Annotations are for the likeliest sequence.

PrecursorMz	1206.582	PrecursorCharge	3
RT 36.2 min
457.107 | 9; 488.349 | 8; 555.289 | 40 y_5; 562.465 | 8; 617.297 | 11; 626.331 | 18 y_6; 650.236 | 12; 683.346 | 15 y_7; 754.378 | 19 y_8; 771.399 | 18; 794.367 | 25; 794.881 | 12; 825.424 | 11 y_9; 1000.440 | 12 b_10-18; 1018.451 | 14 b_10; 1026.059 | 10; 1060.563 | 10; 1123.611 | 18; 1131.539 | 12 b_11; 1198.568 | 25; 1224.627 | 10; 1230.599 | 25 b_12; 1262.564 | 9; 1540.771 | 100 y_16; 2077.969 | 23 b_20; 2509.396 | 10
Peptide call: LGAEQM[Oxidation]ADSVLVGDNAYEVVPGYVAEVAAGAPRPEG [good, 90%]
Specificity: one end was not made by the enzyme

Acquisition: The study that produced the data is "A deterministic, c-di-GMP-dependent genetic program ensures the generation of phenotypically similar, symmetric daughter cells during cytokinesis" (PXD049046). Sampled organism(s): Myxococcus xanthus. The sample: material: cells; treatment: biotin 100 µM and cephalexin 35 µg/ml; time: 4 h; medium: 1% CTT liquid medium; extract: streptavidin enrichment of biotinylated proteins, on-bead tryptic digest. enzyme=trypsin. MS2 spectra: HCD, acquired on Orbitrap Exploris 480.